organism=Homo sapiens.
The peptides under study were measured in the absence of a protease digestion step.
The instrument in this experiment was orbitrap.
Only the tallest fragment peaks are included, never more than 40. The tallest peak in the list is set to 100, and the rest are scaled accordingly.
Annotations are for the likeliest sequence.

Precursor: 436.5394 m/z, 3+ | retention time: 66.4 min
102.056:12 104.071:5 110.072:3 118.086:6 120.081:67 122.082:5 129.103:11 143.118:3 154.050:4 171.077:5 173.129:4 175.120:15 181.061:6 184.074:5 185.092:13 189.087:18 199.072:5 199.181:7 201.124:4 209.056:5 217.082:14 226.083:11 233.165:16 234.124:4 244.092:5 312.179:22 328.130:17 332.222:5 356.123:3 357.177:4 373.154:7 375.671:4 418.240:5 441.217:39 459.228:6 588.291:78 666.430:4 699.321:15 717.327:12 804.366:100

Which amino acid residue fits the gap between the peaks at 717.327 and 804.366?
The spacing comes out at 87.039. That corresponds to serine (S), residue mass 87.032.

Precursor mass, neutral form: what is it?
Mass (neutral) 1306.596 Da, computed as (m/z − 1.00728) × 3.

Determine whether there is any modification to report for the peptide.
Nope.

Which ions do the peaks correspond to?
175.120: y1
312.179: y2
441.217: y3
588.291: y4
717.327: y5
804.366: y6
459.228: y7++
244.092: b2
699.321: y5-H2O
226.083: b2-H2O
373.154: b3-H2O
102.056: a1
173.129: int. IS-CO
189.087: int. SE-CO
199.072: int. SE-H2O
201.124: int. IS
217.082: int. SE
110.072: imm(H)
120.081: imm(F)

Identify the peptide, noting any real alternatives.
ENFISEFEHR
Conf.: 99%
Lower-ranked matches: none close

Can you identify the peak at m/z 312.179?
m/z 312.179 is identified as y2, representing the last 2 residues (HR), charge 1+.

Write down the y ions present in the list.
y1, y2, y3, y4, y5, y6 and y7.

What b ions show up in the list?
b2.

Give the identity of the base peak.
Ion y6 is the peak at m/z 804.366: the last 6 residues (SEFEHR), charge 1+.